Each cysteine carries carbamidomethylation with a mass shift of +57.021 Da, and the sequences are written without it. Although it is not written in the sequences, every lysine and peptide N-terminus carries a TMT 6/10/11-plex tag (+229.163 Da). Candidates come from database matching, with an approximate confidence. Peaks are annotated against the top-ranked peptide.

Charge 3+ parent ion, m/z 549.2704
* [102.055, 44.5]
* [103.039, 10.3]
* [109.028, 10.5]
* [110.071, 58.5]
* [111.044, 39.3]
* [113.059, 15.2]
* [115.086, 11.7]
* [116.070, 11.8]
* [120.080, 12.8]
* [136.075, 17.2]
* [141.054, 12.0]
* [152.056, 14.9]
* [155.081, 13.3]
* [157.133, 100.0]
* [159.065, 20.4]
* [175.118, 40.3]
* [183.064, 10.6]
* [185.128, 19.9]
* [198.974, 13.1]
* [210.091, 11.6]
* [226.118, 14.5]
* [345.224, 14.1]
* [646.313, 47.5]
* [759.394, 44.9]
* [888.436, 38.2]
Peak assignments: none made
Candidate: no confident match
Observed mass: 1644.789 Da

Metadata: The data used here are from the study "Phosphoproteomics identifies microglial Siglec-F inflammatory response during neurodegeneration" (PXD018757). Organism(s): Mus musculus. Experimental condition: method: TMT labelled, phosphopeptide enrichment, LC-MS/MS; extract: phosphotyrosine enrichment. Digestion was done with trypsin. Precursors were fragmented using HCD.